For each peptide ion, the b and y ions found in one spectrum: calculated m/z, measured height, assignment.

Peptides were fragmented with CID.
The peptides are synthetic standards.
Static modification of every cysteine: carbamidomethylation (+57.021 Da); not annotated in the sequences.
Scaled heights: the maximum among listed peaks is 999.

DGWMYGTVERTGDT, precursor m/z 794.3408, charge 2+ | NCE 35
m=359.135 i=300 = b3
m=393.162 i=120 = y4
m=439.714 i=10 = y8++
m=468.225 i=10 = y9++
m=490.175 i=180 = b4
m=549.263 i=360 = y5
m=598.264 i=40 = b10++
m=615.277 i=60 = y11++
m=648.788 i=150 = b11++
m=653.239 i=360 = b5
m=677.298 i=150 = b12++
m=678.305 i=569 = y6
m=708.317 i=190 = y12++
m=710.260 i=120 = b6
m=734.812 i=999 = b13++
m=736.827 i=120 = y13++
m=777.374 i=519 = y7
m=811.308 i=80 = b7
m=878.421 i=170 = y8
m=910.376 i=150 = b8
m=935.443 i=849 = y9
m=1039.419 i=160 = b9
m=1098.506 i=629 = y10
m=1195.520 i=430 = b10
m=1229.547 i=270 = y11
m=1296.568 i=140 = b11
m=1353.589 i=70 = b12

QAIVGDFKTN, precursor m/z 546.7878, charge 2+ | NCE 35
m=200.103 i=61 = b2
m=234.108 i=50 = y2
m=313.187 i=293 = b3
m=341.164 i=20 = y6++
m=362.203 i=101 = y3
m=390.698 i=141 = y7++
m=412.255 i=757 = b4
m=430.237 i=40 = b8++
m=447.240 i=71 = y8++
m=469.277 i=40 = b5
m=480.761 i=101 = b9++
m=509.272 i=333 = y4
m=584.304 i=40 = b6
m=624.299 i=161 = y5
m=681.320 i=999 = y6
m=731.372 i=20 = b7
m=780.389 i=585 = y7
m=859.467 i=50 = b8
m=893.473 i=172 = y8
m=960.515 i=40 = b9
m=964.510 i=10 = y9

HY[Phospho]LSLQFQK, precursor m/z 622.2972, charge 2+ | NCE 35
m=275.171 i=90 = y2
m=275.653 i=110 = y4++
m=347.652 i=10 = b5++
m=381.096 i=659 = b2
m=411.681 i=30 = b6++
m=422.240 i=390 = y3
m=485.215 i=90 = b7++
m=494.180 i=170 = b3
m=549.244 i=20 = b8++
m=550.298 i=180 = y4
m=553.768 i=10 = y8++
m=581.212 i=80 = b4
m=663.382 i=100 = y5
m=694.296 i=240 = b5
m=750.414 i=280 = y6
m=822.355 i=819 = b6
m=863.499 i=999 = y7
m=969.423 i=350 = b7
m=1097.482 i=390 = b8
m=1106.528 i=729 = y8

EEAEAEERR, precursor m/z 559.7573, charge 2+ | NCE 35
m=175.119 i=120 = y1
m=259.092 i=50 = b2
m=330.130 i=310 = b3
m=331.220 i=490 = y2
m=395.196 i=50 = y6++
m=430.715 i=999 = y7++
m=459.172 i=60 = b4
m=460.263 i=230 = y3
m=472.701 i=10 = b8++
m=495.236 i=569 = y8++
m=530.209 i=90 = b5
m=589.305 i=30 = y4
m=659.252 i=70 = b6
m=660.342 i=110 = y5
m=788.294 i=130 = b7
m=789.385 i=60 = y6
m=860.422 i=20 = y7
m=944.396 i=190 = b8

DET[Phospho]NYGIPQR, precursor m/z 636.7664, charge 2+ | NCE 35
m=303.178 i=10 = y2
m=400.230 i=999 = y3
m=426.091 i=10 = b3
m=513.314 i=50 = y4
m=514.732 i=40 = y8++
m=540.134 i=30 = b4
m=570.336 i=130 = y5
m=579.253 i=80 = y9++
m=703.197 i=60 = b5
m=733.399 i=30 = y6
m=760.219 i=40 = b6
m=847.442 i=20 = y7
m=873.303 i=270 = b7
m=1028.456 i=20 = y8
m=1098.414 i=10 = b9

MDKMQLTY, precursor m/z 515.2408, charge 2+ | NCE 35
m=182.081 i=320 = y1
m=247.075 i=80 = b2
m=253.609 i=20 = b4++
m=283.129 i=280 = y2
m=374.180 i=20 = b6++
m=375.170 i=50 = b3
m=396.213 i=130 = y3
m=424.704 i=410 = b7++
m=449.721 i=40 = y7++
m=506.210 i=999 = b4
m=524.271 i=30 = y4
m=634.269 i=200 = b5
m=655.312 i=50 = y5
m=747.353 i=340 = b6
m=783.407 i=170 = y6
m=848.400 i=549 = b7
m=898.434 i=160 = y7

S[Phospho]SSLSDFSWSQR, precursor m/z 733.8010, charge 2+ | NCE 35
m=255.038 i=100 = b2
m=303.178 i=120 = y2
m=342.070 i=160 = b3
m=390.210 i=799 = y3
m=405.698 i=20 = y6++
m=455.154 i=140 = b4
m=506.728 i=70 = y8++
m=542.186 i=170 = b5
m=563.270 i=180 = y9++
m=576.289 i=599 = y4
m=606.786 i=460 = y10++
m=650.302 i=80 = y11++
m=657.213 i=130 = b6
m=663.321 i=829 = y5
m=804.281 i=100 = b7
m=810.389 i=430 = y6
m=891.313 i=100 = b8
m=925.416 i=460 = y7
m=1012.448 i=999 = y8
m=1077.392 i=70 = b9
m=1125.532 i=120 = y9
m=1164.425 i=50 = b10
m=1212.564 i=50 = y10
m=1292.483 i=50 = b11

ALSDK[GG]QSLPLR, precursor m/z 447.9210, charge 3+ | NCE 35
m=175.119 i=10 = y1
m=185.128 i=160 = b2
m=193.132 i=60 = y3++
m=249.674 i=20 = y4++
m=272.160 i=20 = b3
m=288.203 i=20 = y2
m=357.219 i=40 = y6++
m=379.196 i=110 = b6++
m=385.256 i=969 = y3
m=387.187 i=50 = b4
m=422.712 i=80 = b7++
m=478.288 i=40 = y7++
m=479.254 i=240 = b8++
m=498.340 i=90 = y4
m=535.801 i=40 = y8++
m=579.317 i=999 = y9++
m=585.372 i=190 = y5
m=629.325 i=30 = b5
m=635.859 i=30 = y10++
m=757.384 i=20 = b6
m=844.416 i=20 = b7
m=957.500 i=10 = b8